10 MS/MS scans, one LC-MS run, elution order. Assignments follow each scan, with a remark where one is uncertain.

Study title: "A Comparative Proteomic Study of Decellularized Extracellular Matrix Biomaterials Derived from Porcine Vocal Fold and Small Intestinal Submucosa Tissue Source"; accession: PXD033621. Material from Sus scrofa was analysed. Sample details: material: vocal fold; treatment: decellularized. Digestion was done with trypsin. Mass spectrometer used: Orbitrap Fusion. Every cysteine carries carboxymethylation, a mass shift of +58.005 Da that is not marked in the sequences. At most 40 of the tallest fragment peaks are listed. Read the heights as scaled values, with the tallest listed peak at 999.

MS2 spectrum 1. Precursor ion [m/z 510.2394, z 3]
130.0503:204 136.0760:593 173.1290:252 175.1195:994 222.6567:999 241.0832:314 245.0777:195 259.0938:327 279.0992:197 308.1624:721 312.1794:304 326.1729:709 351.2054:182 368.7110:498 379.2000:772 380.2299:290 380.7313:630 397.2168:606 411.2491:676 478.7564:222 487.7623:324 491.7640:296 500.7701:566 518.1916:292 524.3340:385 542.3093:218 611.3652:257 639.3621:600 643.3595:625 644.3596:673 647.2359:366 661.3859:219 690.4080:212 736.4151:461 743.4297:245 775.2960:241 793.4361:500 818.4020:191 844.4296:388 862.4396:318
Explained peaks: 175.1195 is y1 | 312.1794 is y2 | 411.2491 is y3 | 524.3340 is y4 | 639.3621 is y5 | 736.4151 is y6 | 368.7110 is y6++ | 793.4361 is y7 | 241.0832 is b2-NH3 | 518.1916 is b4-H2O | 647.2359 is b5-H2O | 775.2960 is b7-H2O | 245.0777 is DE internal | 279.0992 is YD internal | 308.1624 is PS(+27.99)I-H2O internal | 326.1729 is PS(+27.99)I internal | 136.0760 is immonium Y
Top hit: QEYDEAGPS(+27.99)IVHR (prob. 85%); alternatively none of these (prob. 15%)

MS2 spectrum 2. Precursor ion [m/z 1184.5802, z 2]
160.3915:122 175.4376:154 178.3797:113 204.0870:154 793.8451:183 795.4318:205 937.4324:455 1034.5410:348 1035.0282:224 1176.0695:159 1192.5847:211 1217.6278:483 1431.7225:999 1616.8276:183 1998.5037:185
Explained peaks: 795.4318 is y8 | 1431.7225 is y16 | 1616.8276 is y18 | 1034.5410 is y23++ | 937.4324 is b11 | 1176.0695 is precursor-NH3++
Top hit: GEGGPP(+15.99)GIAGQPGGTGPP(+15.99)GPP(+15.99)GPQGVK (prob. 15%); alternatively GEGGPP(+15.99)GIAGQP(+15.99)GGTGPPGPP(+15.99)GPQGVK (prob. 15%); alternatively none of these (prob. 70%)

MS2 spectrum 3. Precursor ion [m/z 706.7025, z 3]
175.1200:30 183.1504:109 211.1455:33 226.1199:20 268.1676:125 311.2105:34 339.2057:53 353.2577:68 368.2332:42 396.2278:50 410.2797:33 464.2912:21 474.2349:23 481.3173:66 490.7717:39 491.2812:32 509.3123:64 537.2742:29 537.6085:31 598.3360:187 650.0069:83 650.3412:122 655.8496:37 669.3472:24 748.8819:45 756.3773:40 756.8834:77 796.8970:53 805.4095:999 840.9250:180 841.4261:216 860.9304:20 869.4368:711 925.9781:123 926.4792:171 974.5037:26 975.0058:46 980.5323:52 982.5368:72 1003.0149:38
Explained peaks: 175.1200 is y1 | 982.5368 is y10 | 598.3360 is y12++ | 655.8496 is y13++ | 748.8819 is y15++ | 805.4095 is y16++ | 840.9250 is y17++ | 869.4368 is y18++ | 925.9781 is y19++ | 974.5037 is y20++ | 650.0069 is y20+++ | 1003.0149 is y21++ | 268.1676 is b3 | 509.3123 is b6 | 796.8970 is y16-NH3++ | 860.9304 is y18-NH3++ | 481.3173 is a6 | 183.1504 is PL-CO internal | 211.1455 is PL internal | 339.2057 is PLGA internal | 650.3412 is y20+++ isotope | 841.4261 is y17++ isotope | 926.4792 is y19++ isotope | 975.0058 is y20++ isotope
Top hit: LGPLGAP(+15.99)GEDGRP(+15.99)GPP(+15.99)GSIGIR (prob. 65%); alternatively none of these (prob. 35%)

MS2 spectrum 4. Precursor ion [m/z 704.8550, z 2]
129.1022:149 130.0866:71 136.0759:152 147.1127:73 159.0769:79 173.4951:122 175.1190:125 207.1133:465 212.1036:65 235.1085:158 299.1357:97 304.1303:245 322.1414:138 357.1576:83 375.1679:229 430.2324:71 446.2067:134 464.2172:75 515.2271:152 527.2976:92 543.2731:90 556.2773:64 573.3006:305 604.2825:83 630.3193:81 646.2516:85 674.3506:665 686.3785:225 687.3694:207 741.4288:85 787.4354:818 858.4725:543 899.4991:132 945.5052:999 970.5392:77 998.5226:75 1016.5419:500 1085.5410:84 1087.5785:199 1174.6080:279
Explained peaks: 175.1190 is y1 | 573.3006 is y5 | 674.3506 is y6 | 787.4354 is y7 | 858.4725 is y8 | 945.5052 is y9 | 1016.5419 is y10 | 1087.5785 is y11 | 1174.6080 is y12 | 235.1085 is b2 | 322.1414 is b3 | 464.2172 is b5 | 556.2773 is y5-NH3 | 998.5226 is y10-H2O | 304.1303 is b3-H2O | 375.1679 is b4-H2O | 446.2067 is b5-H2O | 207.1133 is a2 | 159.0769 is SA internal
Top hit: SFSAASAITPS(+27.99)VSR (prob. 45%); alternatively SFSAASAITPSVS(+27.99)R (prob. 45%); alternatively none of these (prob. 10%)

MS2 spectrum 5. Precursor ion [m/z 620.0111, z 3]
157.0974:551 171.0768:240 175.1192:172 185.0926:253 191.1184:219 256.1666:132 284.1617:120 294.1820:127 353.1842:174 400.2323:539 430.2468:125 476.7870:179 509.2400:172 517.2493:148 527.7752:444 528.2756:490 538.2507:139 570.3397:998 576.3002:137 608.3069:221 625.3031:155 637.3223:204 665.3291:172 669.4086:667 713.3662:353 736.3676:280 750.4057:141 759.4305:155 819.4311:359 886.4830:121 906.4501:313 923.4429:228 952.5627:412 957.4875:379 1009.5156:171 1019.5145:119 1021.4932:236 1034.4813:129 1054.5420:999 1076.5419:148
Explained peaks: 175.1192 is y1 | 400.2323 is y3 | 570.3397 is y5 | 669.4086 is y6 | 952.5627 is y9 | 476.7870 is y9++ | 759.4305 is y16++ | 284.1617 is b3 | 608.3069 is b7 | 1019.5145 is b12 | 1076.5419 is b13 | 256.1666 is a3 | 509.2400 is P(+15.99)GPP(+15.99)GA internal
Top hit: GLP(+15.99)GPP(+15.99)GAVGAP(+15.99)GIVGIPQR (prob. 70%); alternatively none of these (prob. 30%)

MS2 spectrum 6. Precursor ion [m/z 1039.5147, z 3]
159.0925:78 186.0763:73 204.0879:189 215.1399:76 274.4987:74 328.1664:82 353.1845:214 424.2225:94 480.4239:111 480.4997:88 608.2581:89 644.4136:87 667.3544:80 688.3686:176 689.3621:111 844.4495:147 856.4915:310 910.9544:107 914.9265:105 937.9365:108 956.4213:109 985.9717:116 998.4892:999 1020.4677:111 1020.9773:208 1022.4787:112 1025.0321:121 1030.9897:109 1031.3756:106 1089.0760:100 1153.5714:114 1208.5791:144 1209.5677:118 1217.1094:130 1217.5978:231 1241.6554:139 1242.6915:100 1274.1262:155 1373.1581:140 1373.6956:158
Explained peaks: 644.4136 is y6 | 856.4915 is y8 | 667.3544 is y12++ | 910.9544 is y16++ | 1153.5714 is y20++ | 1217.5978 is y21++ | 1274.1262 is y22++ | 1373.6956 is y24++ | 1208.5791 is y21-H2O++ | 353.1845 is b3-H2O | 424.2225 is b4-H2O | 215.1399 is a2 | 328.1664 is QAQ internal
Top hit: ELQAQLQEQ(+0.98)QVQVEMDM(+15.99)SKPDLTAALR (prob. 35%); alternatively ELQAQLQEQQ(+0.98)VQVEMDM(+15.99)SKPDLTAALR (prob. 35%); alternatively ELQAQLQ(+0.98)EQQVQVEMDM(+15.99)SKPDLTAALR (prob. 5%); alternatively ELQAQLQEQ(+0.98)QVQVEM(+15.99)DMSKPDLTAALR (prob. 5%); alternatively none of these (prob. 20%)

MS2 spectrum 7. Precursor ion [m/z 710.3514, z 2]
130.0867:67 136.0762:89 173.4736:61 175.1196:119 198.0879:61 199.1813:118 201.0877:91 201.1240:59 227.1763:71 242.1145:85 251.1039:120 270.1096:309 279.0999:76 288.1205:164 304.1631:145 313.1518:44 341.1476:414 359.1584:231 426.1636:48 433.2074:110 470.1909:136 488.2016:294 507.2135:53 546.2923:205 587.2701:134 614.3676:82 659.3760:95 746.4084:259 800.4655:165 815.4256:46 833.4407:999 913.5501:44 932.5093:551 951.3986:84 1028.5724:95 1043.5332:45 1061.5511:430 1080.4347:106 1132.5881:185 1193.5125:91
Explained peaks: 175.1196 is y1 | 304.1631 is y2 | 433.2074 is y3 | 546.2923 is y4 | 659.3760 is y5 | 746.4084 is y6 | 833.4407 is y7 | 932.5093 is y8 | 1061.5511 is y9 | 1132.5881 is y10 | 288.1205 is b3 | 359.1584 is b4 | 488.2016 is b5 | 587.2701 is b6 | 815.4256 is y7-H2O | 1043.5332 is y9-H2O | 270.1096 is b3-H2O | 341.1476 is b4-H2O | 470.1909 is b5-H2O | 199.1813 is IL-CO internal | 201.0877 is AE internal | 201.1240 is SI internal | 227.1763 is IL internal
Top hit: (+27.99)-TGTAEVSSILEER (prob. 85%); alternatively none of these (prob. 15%)

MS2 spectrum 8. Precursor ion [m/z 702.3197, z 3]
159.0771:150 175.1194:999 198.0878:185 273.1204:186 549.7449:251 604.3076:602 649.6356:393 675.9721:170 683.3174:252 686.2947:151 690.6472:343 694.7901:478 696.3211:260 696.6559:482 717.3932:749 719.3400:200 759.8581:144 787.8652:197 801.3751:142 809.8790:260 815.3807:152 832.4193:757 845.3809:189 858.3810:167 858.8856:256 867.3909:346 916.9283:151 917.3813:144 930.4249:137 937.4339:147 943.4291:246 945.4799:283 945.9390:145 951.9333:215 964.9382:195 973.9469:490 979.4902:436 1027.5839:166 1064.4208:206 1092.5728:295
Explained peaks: 175.1194 is y1 | 604.3076 is y5 | 717.3932 is y6 | 832.4193 is y7 | 979.4902 is y8 | 1092.5728 is y9 | 867.3909 is y16++ | 916.9283 is y17++ | 973.9469 is y19++ | 649.6356 is y19+++ | 683.3174 is y20+++ | 159.0771 is b2 | 273.1204 is b4 | 858.3810 is y16-H2O++ | 964.9382 is y19-H2O++ | 198.0878 is b3-H2O | 696.3211 is precursor-H2O+++ | 696.6559 is precursor-H2O+++ isotope | 858.8856 is y16-H2O++ isotope
Top hit: GTGGVDTAATGSIFDISNLDR plus a calcium ion in place of two protons (+37.947 Da), site not determined (prob. 40%); alternatively none of these (prob. 60%)

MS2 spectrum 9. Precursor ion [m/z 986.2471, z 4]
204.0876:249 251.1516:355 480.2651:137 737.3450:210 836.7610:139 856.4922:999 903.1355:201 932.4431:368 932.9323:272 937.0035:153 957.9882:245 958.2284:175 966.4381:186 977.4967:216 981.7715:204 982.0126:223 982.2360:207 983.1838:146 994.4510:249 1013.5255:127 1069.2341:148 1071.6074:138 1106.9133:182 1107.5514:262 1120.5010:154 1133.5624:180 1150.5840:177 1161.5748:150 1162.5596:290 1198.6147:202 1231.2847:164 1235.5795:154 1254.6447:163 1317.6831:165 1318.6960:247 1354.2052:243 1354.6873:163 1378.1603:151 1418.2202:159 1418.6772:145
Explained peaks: 856.4922 is y8 | 1071.6074 is y10 | 937.0035 is y17++ | 1254.6447 is y22++ | 836.7610 is y22+++ | 1318.6960 is y23++ | 1354.2052 is y24++ | 903.1355 is y24+++ | 1418.2202 is y25++ | 1106.9133 is y29+++ | 1231.2847 is y32+++ | 251.1516 is b2 | 737.3450 is b6 | 994.4510 is b8 | 1107.5514 is b9 | 1235.5795 is b10
Top hit: LHDEEIQELQAQIQEQHVQ(+0.98)IDMDVSKPDLTAALR (prob. 35%); alternatively LHDEEIQELQAQIQEQ(+0.98)HVQIDMDVSKPDLTAALR (prob. 15%); alternatively LHDEEIQELQAQIQ(+0.98)EQHVQIDMDVSKPDLTAALR (prob. 15%); alternatively LHDEEIQELQAQIQEQHVQIDMDVSKPDLTAALR as its M+1 isotope (prob. 15%); alternatively none of these (prob. 20%)

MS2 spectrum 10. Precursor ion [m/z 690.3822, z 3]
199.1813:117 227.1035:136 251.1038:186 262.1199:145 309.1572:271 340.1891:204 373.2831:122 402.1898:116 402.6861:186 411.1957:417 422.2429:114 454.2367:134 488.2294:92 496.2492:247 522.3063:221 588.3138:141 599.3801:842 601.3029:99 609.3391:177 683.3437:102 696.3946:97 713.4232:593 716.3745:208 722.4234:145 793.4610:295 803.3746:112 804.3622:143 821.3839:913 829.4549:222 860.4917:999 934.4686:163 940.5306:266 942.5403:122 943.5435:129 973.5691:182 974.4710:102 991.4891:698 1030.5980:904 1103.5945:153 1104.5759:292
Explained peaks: 588.3138 is y5 | 716.3745 is y6 | 829.4549 is y7 | 942.5403 is y8 | 599.3801 is b6 | 696.3946 is b7-H2O | 199.1813 is a2 | 943.5435 is y8 isotope
Top hit: ILTATVDNAN(+0.98)ILLQIDNAR (prob. 30%); alternatively ILTATVDNANILLQIDNAR as its M+1 isotope (prob. 30%); alternatively ILTATVDN(+0.98)ANILLQIDNAR (prob. 20%); alternatively none of these (prob. 20%)